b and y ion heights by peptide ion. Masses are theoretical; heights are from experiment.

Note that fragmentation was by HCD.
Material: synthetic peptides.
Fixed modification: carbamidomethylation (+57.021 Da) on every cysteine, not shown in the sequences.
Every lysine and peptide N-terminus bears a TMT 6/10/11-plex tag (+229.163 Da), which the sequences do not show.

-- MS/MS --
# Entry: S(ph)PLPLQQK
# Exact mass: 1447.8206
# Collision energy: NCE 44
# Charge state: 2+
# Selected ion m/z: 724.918
            mz  intensity [%]     assignment
       842.530            100             y5
       376.276             64             y1
       504.334             50             y2
       397.169             47             b1
       632.393             39             y3
       745.477             15             y4
      1052.667             14             y7
       421.768              8           y5++
       607.305              7             b3
       955.614              7             y6

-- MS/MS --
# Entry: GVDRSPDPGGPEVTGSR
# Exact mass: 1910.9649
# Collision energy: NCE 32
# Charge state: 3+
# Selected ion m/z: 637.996
            mz  intensity [%]     assignment
       478.754            100           b7++
       956.480             74            y10
       697.349             10          b12++
       329.198              9           b4++
       501.287              9             b3
       802.405              7             y8
       519.289              6             y5
       859.427              6             y9
       175.119              5             y1
       584.301              5          b10++
       372.714              4           b5++
       745.384              4             y7
       420.220              3             y4
       706.350              3          y14++
       319.172              2             y3
       386.260              2             b2
       746.883              2          b13++
       869.434              2          b16++
      1168.559              2            y12
       287.192              1             b1
       421.240              1           b6++
       555.791              1           b9++
       648.331              1             y6

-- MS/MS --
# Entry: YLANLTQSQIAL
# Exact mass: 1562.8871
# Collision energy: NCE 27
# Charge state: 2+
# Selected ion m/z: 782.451
            mz  intensity [%]     assignment
       760.420            100             y7
       804.482             40             b5
       905.529             39             b6
      1248.679             20             b9
      1033.588             18             b7
       691.398             15             b4
      1120.620              8             b8
       577.355              6             b3
       203.139              4             y2
       316.223              4             y3
      1058.584              4            y10
       506.318              3             b2

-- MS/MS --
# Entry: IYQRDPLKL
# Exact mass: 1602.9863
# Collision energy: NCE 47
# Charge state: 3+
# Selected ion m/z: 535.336
            mz  intensity [%]     assignment
       343.254            100             b1
       489.360             63             y2
       506.318             58             b2
       699.497             49             y4
       453.256             45           b5++
       634.376             25             b3
       395.742             21           b4++
       602.444             20             y3
       631.377              5           y8++
       814.524              5             y5
       905.504              4             b5
       132.102              3             y1
       350.252              2           y4++
       501.782              2           b6++
       558.324              2           b7++
       790.477              2             b4
      1115.641              2             b7
       485.816              1           y6++

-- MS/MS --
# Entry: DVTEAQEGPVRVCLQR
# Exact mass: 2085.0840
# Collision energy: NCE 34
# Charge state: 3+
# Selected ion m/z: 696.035
            mz  intensity [%]     assignment
       542.806            100           y9++
       175.119             36             y1
       674.356             36             b4
       706.875             27          y12++
       345.197             18             b1
       675.361             18             y5
       745.393             18             b5
       444.266              9             b2
       545.313              9             b3
       871.454              9          y15++
       873.452              9             b6
       956.493              9          b15++
      1002.494              9             b7